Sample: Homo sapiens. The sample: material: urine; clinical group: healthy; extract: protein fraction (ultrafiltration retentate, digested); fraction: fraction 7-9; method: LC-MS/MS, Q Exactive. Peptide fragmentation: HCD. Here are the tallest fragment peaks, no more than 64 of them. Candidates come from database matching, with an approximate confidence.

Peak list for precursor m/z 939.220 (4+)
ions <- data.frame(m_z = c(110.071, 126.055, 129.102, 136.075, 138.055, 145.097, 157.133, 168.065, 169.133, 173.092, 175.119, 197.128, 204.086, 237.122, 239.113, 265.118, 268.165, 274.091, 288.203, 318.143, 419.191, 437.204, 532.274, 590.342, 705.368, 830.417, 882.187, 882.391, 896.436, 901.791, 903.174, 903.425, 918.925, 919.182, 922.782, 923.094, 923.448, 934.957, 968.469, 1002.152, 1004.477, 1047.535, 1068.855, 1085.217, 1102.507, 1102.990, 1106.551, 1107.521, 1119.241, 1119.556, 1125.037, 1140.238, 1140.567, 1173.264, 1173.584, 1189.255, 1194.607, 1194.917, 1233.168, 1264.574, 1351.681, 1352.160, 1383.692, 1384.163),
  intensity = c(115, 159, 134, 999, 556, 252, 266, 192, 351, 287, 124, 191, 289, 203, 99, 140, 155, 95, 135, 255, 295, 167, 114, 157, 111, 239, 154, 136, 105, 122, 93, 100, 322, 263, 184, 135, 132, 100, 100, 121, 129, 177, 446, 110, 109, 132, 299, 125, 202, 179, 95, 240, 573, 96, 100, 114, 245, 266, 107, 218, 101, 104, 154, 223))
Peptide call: ATYTISITHPKEYGALSNM[Oxidation]PVAKEESVDDKWTR
Chance of being right: 90%
PTMs: oxidation on M19; Elemental formula: C165H257N43O55S; Share of listed intensity explained: 57%; Source protein: Glutamyl aminopeptidase (ENPEP, Q07075); Precursor neutral mass: 3752.851 Da; Stretches of unproven order: A1-T2, S6-I7, P10-Y13, G14-L16, S17-M19, P20-K23, E24-D28, K30-T32
Matched peaks: 110.071 H immonium, 136.075 Y immonium, 145.097 a2, 169.133 int(PV-CO), 173.092 b2, 175.119 y1, 197.128 int(PV), 237.122 int(TY-CO), 239.113 int(TH), 265.118 int(TY), 268.165 int(PVA), 318.143 b3-H2O, 419.191 b4-H2O, 437.204 b4, 532.274 b5-H2O, 590.342 y4, 705.368 y5, 830.417 y14 2+, 922.782 y24 3+, 934.957 precursor-NH3 4+, 968.469 y25 3+, 1002.152 y26 3+, 1004.477 y17 2+, 1068.855 y28 3+, 1106.551 y29 3+, 1125.037 y20 2+, 1140.238 y30 3+, 1140.567 y30 3+ isotope, 1194.607 y31 3+, 1264.574 y10, 1351.681 y24-CH4SO 2+, 1383.692 y24 2+